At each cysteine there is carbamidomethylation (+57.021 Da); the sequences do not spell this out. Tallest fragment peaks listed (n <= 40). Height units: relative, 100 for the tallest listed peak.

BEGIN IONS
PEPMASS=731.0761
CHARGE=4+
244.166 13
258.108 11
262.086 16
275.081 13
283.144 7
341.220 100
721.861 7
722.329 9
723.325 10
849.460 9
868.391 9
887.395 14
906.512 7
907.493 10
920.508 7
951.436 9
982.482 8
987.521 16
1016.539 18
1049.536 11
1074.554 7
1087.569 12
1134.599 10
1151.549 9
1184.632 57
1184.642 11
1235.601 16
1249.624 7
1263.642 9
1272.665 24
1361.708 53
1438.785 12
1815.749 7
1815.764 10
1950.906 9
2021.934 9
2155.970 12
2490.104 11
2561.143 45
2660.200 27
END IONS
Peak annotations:
244.166  y2
341.220  y3
2155.970  y20
275.081  b2
723.325  y13-H2O++
Hits:
1) CNSGFSLSGSPNLHCSDDGTFKPDPPK (low)
Observed mass: 2920.275 Da

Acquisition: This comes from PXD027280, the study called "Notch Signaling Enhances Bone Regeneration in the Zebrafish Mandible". Taxon: Danio rerio. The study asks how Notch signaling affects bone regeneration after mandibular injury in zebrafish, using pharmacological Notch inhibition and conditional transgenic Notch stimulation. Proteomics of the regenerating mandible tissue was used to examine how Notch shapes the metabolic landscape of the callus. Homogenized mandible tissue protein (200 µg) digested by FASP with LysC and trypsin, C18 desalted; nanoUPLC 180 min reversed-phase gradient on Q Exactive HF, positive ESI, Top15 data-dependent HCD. Experimental condition: material: regenerating mandible tissue. Proteins were digested with trypsin. Measured on Q Exactive HF. Processing: isotope clusters collapsed and converted to charge 1; other peaks left as measured.